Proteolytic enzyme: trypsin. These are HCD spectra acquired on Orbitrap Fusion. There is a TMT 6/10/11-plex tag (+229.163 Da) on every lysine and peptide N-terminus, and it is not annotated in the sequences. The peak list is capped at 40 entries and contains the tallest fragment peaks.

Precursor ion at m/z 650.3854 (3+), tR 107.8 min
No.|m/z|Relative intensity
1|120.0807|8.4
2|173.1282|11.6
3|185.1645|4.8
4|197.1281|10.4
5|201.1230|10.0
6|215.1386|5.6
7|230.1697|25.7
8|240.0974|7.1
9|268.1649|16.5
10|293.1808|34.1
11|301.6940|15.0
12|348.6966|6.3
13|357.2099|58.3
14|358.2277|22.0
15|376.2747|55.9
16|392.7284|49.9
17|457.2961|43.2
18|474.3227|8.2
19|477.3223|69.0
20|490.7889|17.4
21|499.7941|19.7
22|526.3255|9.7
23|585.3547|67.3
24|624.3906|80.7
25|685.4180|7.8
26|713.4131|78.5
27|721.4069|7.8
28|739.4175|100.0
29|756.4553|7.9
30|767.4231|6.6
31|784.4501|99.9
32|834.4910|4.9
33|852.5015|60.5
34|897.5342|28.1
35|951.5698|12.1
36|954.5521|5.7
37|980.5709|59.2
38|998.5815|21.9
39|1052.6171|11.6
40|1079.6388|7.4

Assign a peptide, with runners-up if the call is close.
QVQQALTVIDFTK
Probability correct: 0.99

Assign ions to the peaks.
{"imm F": 120.0807, "int. TV-CO": 173.1282, "int. LT-H2O": 197.1281, "int. TV": 201.1230, "int. LT": 215.1386, "whole tag": 230.1697, "b1": 358.2277, "y1": 376.2747, "b2": 457.2961, "y2": 477.3223, "b3": 585.3547, "y3": 624.3906, "a4": 685.4180, "b4": 713.4131, "y4-H2O": 721.4069, "y4": 739.4175, "a5": 756.4553, "b5-NH3": 767.4231, "b5": 784.4501, "y5-H2O": 834.4910, "y5": 852.5015, "b6": 897.5342, "y6": 951.5698, "b7-H2O": 980.5709, "b7": 998.5815, "y7": 1052.6171, "b8-H2O": 1079.6388}

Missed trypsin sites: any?
No site was missed.

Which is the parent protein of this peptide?
Unconventional myosin IC (Myo61F, Q23979), residues 260 to 272 (shared; other genes: 1).